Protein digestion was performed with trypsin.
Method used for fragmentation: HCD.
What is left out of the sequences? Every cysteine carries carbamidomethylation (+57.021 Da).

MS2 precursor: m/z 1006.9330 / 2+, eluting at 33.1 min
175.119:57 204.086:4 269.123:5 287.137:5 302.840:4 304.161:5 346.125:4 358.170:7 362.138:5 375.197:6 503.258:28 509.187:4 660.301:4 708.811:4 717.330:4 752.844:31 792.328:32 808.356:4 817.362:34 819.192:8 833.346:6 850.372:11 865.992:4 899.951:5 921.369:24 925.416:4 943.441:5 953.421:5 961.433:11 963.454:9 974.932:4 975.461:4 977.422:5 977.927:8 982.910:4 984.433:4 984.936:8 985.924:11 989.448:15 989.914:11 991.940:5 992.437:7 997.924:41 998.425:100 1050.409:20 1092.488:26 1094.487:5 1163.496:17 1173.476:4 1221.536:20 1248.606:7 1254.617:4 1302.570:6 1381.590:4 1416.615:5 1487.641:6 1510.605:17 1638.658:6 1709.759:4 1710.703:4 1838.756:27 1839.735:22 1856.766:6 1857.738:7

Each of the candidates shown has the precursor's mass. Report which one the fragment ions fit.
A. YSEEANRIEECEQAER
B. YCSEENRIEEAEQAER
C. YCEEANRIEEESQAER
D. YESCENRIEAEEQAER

A = YSEEANRIEECEQAER. Matched b and y ions stand at 21 for A, 10 for B, 9 for C and 11 for D.

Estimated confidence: 0.99
Matched peaks:
175.119 → y1
287.137 → y2-NH3
304.161 → y2
346.125 → internal-SEE
358.170 → y3-NH3
362.138 → b3-H2O
375.197 → y3
503.258 → y4
509.187 → b4
660.301 → y10(2+)
708.811 → y11-NH3(2+)
717.330 → y11(2+)
752.844 → y12(2+)
792.328 → y6
808.356 → y13-H2O(2+)
817.362 → y13(2+)
833.346 → b7-NH3
850.372 → b7
921.369 → y7
925.416 → y15(2+)
963.454 → b8
997.924 → prec-H2O(2+)
998.425 → prec-NH3(2+)
1050.409 → y8
1092.488 → b9
1163.496 → y9
1221.536 → b10
1302.570 → y10-NH3
1416.615 → y11-NH3
1487.641 → y12-NH3
1510.605 → b12
1638.658 → b13
1838.756 → b15